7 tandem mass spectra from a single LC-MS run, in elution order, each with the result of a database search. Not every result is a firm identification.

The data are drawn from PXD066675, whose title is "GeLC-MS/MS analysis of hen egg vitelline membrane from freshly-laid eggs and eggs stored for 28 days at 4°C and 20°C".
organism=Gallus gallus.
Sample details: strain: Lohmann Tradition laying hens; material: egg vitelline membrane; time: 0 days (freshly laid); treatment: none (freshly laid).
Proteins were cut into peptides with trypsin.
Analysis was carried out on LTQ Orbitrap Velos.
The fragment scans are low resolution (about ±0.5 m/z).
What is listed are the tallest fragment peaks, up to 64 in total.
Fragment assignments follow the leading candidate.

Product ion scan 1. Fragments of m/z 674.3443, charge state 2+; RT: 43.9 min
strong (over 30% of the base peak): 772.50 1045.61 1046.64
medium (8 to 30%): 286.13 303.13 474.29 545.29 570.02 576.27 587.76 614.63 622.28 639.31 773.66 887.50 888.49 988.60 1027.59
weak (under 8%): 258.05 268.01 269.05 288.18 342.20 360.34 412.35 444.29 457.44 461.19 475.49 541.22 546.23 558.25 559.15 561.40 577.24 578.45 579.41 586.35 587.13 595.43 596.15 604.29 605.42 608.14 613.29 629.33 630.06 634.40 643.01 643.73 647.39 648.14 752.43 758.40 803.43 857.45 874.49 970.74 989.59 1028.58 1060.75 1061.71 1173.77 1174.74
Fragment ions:
* 288.18 = y2 +IR
* 474.29 = y3 +W
* 545.29 = y4 +A
* 772.50 = y6 +VQ
* 887.50 = y7 +D
* 988.60 = y8 +T
* 1045.61 = y9 +G
* 303.13 = b2 +C[Propionamide]K
* 360.34 = b3 +G
* 461.19 = b4 +T
* 576.27 = b5 +D
* 803.43 = b7 +VQ
* 874.49 = b8 +A
* 1027.59 = y9-H2O
* 286.13 = b2-NH3
* 342.20 = b3-H2O
* 558.25 = b5-H2O
* 857.45 = b8-NH3
* 647.39 = a6
* 587.76 = y10(2+) or b10(2+)
* 546.23 = y4 iso1
* 577.24 = b5 iso1
* 773.66 = y6 iso1
* 888.49 = y7 iso1
* 989.59 = y8 iso1
* 1046.64 = y9 iso1
Interpretation: C[Propionamide]KGTDVQAWIR
Estimated confidence: 0.70
Other candidates: none

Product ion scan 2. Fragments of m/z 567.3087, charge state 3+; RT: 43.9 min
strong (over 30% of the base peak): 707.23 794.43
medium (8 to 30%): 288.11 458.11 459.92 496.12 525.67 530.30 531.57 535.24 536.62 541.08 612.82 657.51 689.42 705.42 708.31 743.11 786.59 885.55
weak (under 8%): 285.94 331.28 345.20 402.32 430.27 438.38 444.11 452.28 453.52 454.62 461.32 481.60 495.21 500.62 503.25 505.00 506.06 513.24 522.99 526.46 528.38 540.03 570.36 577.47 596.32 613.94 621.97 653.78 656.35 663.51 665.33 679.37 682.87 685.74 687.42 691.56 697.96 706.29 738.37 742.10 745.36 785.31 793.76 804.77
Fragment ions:
* 570.36 = y5
* 657.51 = y6 +S
* 786.59 = y7 +E
* 885.55 = y8 +V
* 687.42 = b6
* 612.82 = y11-H2O(2+)
* 288.11 = b2 or y2
* 458.11 = b4 or b8(2+)
* 707.23 = y13(2+) or b13(2+)
Interpretation: IC[Propionamide]GLQTKVESPQGLR
Estimated confidence: 0.75
Other candidates: none

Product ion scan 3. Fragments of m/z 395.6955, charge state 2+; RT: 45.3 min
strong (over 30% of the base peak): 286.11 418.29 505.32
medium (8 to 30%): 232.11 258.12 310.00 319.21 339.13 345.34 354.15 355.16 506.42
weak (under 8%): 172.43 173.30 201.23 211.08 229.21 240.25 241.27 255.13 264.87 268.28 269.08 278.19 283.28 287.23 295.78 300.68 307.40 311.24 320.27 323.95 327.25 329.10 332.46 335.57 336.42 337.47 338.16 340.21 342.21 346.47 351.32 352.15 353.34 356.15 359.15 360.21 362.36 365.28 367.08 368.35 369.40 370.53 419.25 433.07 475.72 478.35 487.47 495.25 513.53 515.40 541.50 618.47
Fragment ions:
* 232.11 = y2 +GR
* 418.29 = y3 +W
* 505.32 = y4 +S
* 310.00 = y5(2+) +L
* 286.11 = b3 +DGL
* 355.16 = b4-H2O
* 258.12 = a3
* 356.15 = b4-H2O iso1
* 419.25 = y3 iso1
* 506.42 = y4 iso1
Interpretation: DGLSWGR
Estimated confidence: 0.98
Other candidates: none
Calculated mass: 789.3770 Da
Precursor error: -0.6 ppm
Backbone bonds with an ion: 4 of 6

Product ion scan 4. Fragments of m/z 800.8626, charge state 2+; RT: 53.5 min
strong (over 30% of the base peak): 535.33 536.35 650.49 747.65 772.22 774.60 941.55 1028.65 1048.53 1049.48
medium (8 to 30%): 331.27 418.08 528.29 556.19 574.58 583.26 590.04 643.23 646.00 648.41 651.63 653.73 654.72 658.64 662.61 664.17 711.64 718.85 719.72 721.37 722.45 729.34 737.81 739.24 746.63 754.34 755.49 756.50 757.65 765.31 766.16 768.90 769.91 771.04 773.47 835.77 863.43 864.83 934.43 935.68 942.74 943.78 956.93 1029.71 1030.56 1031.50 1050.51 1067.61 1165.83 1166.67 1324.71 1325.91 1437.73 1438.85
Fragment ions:
* 331.27 = y3 +ALK
* 535.33 = y5 +GF
* 650.49 = y6 +N[Deamidated]
* 721.37 = y7 +A
* 941.55 = y9 +GY
* 1028.65 = y10 +S
* 1165.83 = y11 +H
* 1325.91 = y12 +C[Carbamidomethyl]
* 556.19 = b4-NH3
* 643.23 = b5-NH3
* 863.43 = b7-NH3
* 934.43 = b8-NH3
* 1048.53 = b9-H2O
* 1049.48 = b9-NH3
* 1437.73 = b13-NH3
* 536.35 = y5 iso1
* 651.63 = y6 iso1
* 722.45 = y7 iso1
* 942.74 = y9 iso1
* 1029.71 = y10 iso1
* 1050.51 = b9-NH3 iso1
* 1438.85 = b13-NH3 iso1
Interpretation: QFC[Carbamidomethyl]HSGYAN[Deamidated]GFALK
Estimated confidence: 0.98
Other candidates: none
Calculated mass: 1599.7140 Da
Precursor error: -2.1 ppm
Backbone bonds with an ion: 8 of 13

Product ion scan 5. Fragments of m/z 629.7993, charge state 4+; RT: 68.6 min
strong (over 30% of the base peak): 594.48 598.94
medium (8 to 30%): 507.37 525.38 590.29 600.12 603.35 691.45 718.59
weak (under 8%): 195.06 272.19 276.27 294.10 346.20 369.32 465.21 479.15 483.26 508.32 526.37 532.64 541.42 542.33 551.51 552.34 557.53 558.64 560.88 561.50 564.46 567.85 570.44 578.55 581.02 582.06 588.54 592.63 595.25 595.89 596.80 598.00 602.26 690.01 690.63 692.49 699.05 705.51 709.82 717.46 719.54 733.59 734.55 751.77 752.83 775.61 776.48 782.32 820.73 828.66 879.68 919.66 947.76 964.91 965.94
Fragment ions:
* 507.37 = y4
* 594.48 = y5 +S
* 691.45 = y6 +P
* 919.66 = y8 +VE
* 690.01 = y12(2+)
* 718.59 = y13(2+) +G
* 276.27 = b2 +QF
* 692.49 = y6 iso1
Interpretation: QFC[Carbamidomethyl]H[Oxidation]SGYANGFALKVEPSQFGR
Estimated confidence: 0.80
Other candidates: none

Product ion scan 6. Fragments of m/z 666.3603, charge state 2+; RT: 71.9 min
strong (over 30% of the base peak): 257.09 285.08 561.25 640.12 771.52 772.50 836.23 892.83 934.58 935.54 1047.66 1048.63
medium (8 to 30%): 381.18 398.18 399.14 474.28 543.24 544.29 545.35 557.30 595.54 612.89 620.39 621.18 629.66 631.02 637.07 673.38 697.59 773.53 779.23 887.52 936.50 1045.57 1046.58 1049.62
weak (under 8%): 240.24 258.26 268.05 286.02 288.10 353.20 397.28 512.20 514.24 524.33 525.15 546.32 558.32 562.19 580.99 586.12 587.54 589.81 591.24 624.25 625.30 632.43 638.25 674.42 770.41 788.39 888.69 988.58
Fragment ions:
* 397.28 = y3 +HLK
* 557.30 = y4 +C[Carbamidomethyl]
* 771.52 = y6 +IT
* 934.58 = y7 +Y
* 1047.66 = y8 +I
* 524.33 = y8(2+)
* 580.99 = y9(2+) +L
* 285.08 = b2 +[Carbamidomethyl]-NL
* 398.18 = b3 +I
* 561.25 = b4 +Y
* 268.05 = b2-NH3
* 381.18 = b3-NH3
* 543.24 = b4-H2O
* 257.09 = a2
* 558.32 = y4 iso1
* 562.19 = b4 iso1
* 1048.63 = y8 iso1
Interpretation: [Carbamidomethyl]-NLIYITC[Carbamidomethyl]HLK
Estimated confidence: 0.45
Other candidates: none

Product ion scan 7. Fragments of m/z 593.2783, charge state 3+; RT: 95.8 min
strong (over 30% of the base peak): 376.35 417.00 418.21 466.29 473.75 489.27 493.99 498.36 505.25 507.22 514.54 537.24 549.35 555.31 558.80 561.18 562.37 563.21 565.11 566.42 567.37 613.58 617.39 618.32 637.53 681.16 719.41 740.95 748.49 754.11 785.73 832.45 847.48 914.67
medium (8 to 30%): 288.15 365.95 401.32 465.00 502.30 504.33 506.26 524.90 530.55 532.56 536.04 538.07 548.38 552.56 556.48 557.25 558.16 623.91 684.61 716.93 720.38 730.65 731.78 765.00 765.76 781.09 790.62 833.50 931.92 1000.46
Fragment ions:
* 418.21 = y3 +WGR
* 505.25 = y4 +S
* 790.62 = y7 +DGL
* 847.48 = y8 +G
* 473.75 = y9(2+) +V
* 530.55 = y10(2+) +L
* 781.09 = y15(2+)
* 549.35 = b4
* 719.41 = b6 +AV
* 832.45 = b7 +L
* 466.29 = b8(2+) +V
* 552.56 = b10(2+) +GD
* 637.53 = b12(2+) +GL
* 681.16 = b13(2+) +S
* 401.32 = y3-NH3
* 465.00 = y9-H2O(2+)
* 765.00 = b14-H2O(2+)
* 506.26 = y4 iso1
* 720.38 = b6 iso1
* 833.50 = b7 iso1
Interpretation: [Carbamidomethyl]-C[Carbamidomethyl]SDEAVLVGDGLSWGR
Estimated confidence: 0.35
Other candidates: C[Carbamidomethyl]SD[Carbamidomethyl]EAVLVGDGLSWGR (0.20); C[Carbamidomethyl]SDE[Carbamidomethyl]AVLVGDGLSWGR (0.15)